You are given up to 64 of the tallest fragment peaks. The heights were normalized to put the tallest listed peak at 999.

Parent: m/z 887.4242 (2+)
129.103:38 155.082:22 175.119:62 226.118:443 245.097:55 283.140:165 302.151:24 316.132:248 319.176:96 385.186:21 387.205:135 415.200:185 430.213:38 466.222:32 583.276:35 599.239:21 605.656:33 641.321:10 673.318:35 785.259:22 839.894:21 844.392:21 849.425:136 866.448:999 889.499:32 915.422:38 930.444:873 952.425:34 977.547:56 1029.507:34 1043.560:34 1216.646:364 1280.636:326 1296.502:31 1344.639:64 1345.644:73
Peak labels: 866.448 [y8-CH4SO+], 930.444 [y8+], 1280.636 [y12-CH4SO+], 316.132 [internal-PM[+15.9949]A], 415.200 [internal-PM[+15.9949]AV], 283.140 [internal-GPQ], 1345.644 [y12+ isotope], 1344.639 [y12+], 175.119 [y1+], 430.213 [b4+], 1029.507 [y9+], 302.151 [b3+], 844.392 [b8+]
First choice: FGPQPM[+15.9949]AVPPAQQM[+15.9949]SR
Est. probability: 90%
Monoisotopic mass: 1772.8338 Da
Share of listed intensity explained: 64%
Bonds covered: 5 of 15
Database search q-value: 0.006

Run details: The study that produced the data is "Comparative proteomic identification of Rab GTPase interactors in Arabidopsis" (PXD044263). The sample originates from Arabidopsis thaliana. The sample: strain: Col-0; material: roots; treatment: naphthyl acetic acid; dose: 5 µM; time: 3 days after treatment (17 days growth); medium: 0.3x Murashige and Skoog, 1% sucrose, liquid; extract: anti-GFP co-immunoprecipitation of crosslinked microsomes. Enzyme: trypsin. Spectra were acquired on Q Exactive.